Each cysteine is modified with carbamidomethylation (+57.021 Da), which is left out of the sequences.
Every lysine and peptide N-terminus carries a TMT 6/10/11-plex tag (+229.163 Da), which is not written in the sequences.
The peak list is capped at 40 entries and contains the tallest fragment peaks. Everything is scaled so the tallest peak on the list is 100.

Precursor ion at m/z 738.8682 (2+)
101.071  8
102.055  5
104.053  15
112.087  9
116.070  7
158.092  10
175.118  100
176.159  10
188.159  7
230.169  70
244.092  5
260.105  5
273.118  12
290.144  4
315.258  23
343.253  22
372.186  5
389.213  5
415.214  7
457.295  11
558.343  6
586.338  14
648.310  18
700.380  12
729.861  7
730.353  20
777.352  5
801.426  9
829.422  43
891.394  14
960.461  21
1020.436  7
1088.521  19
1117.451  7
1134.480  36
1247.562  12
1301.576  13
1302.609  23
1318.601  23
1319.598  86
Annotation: 101.071 is imm(Q); 102.055 is imm(E); 104.053 is imm(M); 112.087 is imm(R-NH3); 158.092 is y1-NH3; 175.118 is y1; 230.169 is intact tag; 244.092 is int(NE); 260.105 is int(MQ); 273.118 is y2-NH3; 290.144 is y2; 315.258 is a1; 343.253 is b1; 372.186 is y3-NH3; 389.213 is y3; 457.295 is b2; 558.343 is a3; 586.338 is b3; 648.310 is y5; 700.380 is b4; 729.861 is precursor-H2O++; 730.353 is precursor-NH3++; 777.352 is y6; 801.426 is a5; 829.422 is b5; 891.394 is y7; 960.461 is b6; 1020.436 is y8; 1088.521 is b7; 1117.451 is y9-NH3; 1134.480 is y9; 1302.609 is b9
Best candidate: INENEMQVDR
Confidence: 99%
Modified residues: only the fixed ones | Formula: C57[13C]4H102N17[15N]O22S | Precursor error: -1.5 ppm | Explained intensity: 78% | Bond coverage: 9 of 9 | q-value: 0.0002 | Protein: Dystroglycan 1 (NEMVEDRAFT_v1g244701, A7SEJ5) | Organism: Nematostella vectensis | Measured neutral mass: 1475.722 Da | Order not fixed by the main ion series: none

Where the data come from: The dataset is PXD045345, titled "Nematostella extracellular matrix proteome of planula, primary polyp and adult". Organism: Nematostella vectensis. Experimental condition: material: decellularized mesoglea (extracellular matrix). Enzymatic digestion was performed using trypsin. What were the spectra measured on? Q Exactive.